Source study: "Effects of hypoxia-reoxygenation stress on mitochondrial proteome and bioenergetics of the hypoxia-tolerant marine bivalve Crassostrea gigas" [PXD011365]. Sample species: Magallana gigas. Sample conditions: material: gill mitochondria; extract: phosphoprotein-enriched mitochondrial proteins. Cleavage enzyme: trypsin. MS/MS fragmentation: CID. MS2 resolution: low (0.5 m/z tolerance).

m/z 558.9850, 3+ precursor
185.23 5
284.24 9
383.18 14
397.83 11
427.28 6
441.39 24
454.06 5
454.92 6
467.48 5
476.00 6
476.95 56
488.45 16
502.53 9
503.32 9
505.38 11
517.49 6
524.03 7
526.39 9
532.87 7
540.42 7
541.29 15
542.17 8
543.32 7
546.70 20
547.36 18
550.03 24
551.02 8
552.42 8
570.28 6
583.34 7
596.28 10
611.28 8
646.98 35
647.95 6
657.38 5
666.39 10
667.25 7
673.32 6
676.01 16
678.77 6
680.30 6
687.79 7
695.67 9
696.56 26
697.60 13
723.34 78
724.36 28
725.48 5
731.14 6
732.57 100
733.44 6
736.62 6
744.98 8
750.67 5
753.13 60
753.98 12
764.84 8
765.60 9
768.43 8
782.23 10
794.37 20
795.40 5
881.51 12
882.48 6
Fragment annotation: y4 503.32; y5 666.39; y6 723.34; y7 794.37; y7 2+ 397.83; y10 2+ 546.70; y11 2+ 596.28; y12 2+ 646.98; y13 2+ 696.56; y14 2+ 753.13; b3 284.24; b4 383.18; b6 583.34; b8 768.43; b9 881.51; b9 2+ 441.39; b10 2+ 476.95; b11 2+ 505.38; b15 2+ 764.84; y6 isotope 724.36; y7 isotope 795.40; b9 isotope 882.48
Suggested sequence: AVLVTVGQLAGYDQIK
Reliability: 99%
Also possible: none close
Mods: none
Molecular formula: C76H127N19O23
Monoisotopic mass: 1673.9352 Da
Mass error: -1.2 ppm
Intensity explained: 51%
Measured neutral mass: 1673.933 Da
Residues the ladder does not order: A1-V2, G7-Q8, D13-I15